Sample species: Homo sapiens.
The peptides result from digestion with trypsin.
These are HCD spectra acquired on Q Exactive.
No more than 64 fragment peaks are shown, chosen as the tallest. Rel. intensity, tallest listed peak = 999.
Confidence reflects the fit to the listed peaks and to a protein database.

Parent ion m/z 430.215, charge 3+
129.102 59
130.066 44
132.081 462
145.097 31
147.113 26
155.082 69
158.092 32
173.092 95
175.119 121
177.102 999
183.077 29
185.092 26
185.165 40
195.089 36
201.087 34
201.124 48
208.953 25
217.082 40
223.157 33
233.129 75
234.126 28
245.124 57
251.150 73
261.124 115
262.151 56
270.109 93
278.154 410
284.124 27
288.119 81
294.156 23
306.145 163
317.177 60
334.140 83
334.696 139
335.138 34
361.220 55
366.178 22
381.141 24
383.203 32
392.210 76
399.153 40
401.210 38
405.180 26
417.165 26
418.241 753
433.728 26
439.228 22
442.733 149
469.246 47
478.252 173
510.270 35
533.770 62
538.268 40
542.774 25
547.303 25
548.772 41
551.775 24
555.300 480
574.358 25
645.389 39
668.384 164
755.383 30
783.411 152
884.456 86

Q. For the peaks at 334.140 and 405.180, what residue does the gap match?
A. Observed difference: 71.040. Matching residue: alanine (A). Residue mass: 71.037.

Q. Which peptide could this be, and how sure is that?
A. (+57.02)-FEATDLHGVSR
Match confidence: highly likely, 85%
Other possibilities: anything else, less likely, 15%

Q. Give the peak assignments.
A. 145.097 int(AT-CO), 155.082 int(AT-H2O), 158.092 y1-NH3, 173.092 int(AT), 175.119 y1, 177.102 a1, 183.077 int(EA-H2O), 195.089 int(HG), 201.087 int(EA), 217.082 int(TD), 223.157 int(LH-CO), 245.124 y2-NH3, 251.150 int(LH), 262.151 y2, 270.109 int(ATD-H2O), 278.154 y5 2+, 288.119 int(ATD), 294.156 int(HGV), 306.145 a2, 334.140 b2, 334.696 y6 2+, 361.220 y3, 366.178 int(DLH), 383.203 y7-H2O 2+, 392.210 y7 2+, 405.180 b3, 417.165 int(EATD), 418.241 y4, 433.728 y8-H2O 2+, 442.733 y8 2+, 469.246 y9-H2O 2+, 478.252 y9 2+, 533.770 y10-H2O 2+, 538.268 y5-NH3, 542.774 y10 2+, 555.300 y5, 668.384 y6, 783.411 y7, 884.456 y8